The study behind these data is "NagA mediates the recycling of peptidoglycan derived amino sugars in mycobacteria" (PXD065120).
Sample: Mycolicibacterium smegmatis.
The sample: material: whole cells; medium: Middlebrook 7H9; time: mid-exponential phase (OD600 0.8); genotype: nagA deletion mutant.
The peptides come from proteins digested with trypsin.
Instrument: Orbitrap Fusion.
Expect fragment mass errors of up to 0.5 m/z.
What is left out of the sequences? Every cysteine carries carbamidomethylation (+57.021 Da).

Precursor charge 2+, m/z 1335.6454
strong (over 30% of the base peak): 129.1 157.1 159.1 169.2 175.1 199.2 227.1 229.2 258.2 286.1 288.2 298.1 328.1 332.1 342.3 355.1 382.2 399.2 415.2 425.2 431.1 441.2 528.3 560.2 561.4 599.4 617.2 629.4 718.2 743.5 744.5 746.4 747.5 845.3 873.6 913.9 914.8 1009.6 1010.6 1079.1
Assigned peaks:
- y1+ +R, 175.1
- y6+, 743.5
- y8+ +HE, 1009.6
- b2+ +VE, 229.2
- b4+ +SD, 431.1
- b5+ +E, 560.2
- b6+ +W, 746.4
- b7+ +V, 845.3
- y1-H2O+, 157.1
- b3-H2O+, 298.1
- y2+ or a3+, 288.2
- imm W, 159.1
Suggested sequence: VESDEWVPQESDFLHEGWLVLR, probability 0.90
Modifications: none
Monoisotopic mass: 2669.2762 Da
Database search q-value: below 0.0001
Taxon: Mycolicibacterium smegmatis
Precursor neutral mass: 2669.276 Da
Stretches of unproven order: V1-E2, S3-D4, P8-L14, H15-E16, G17-L21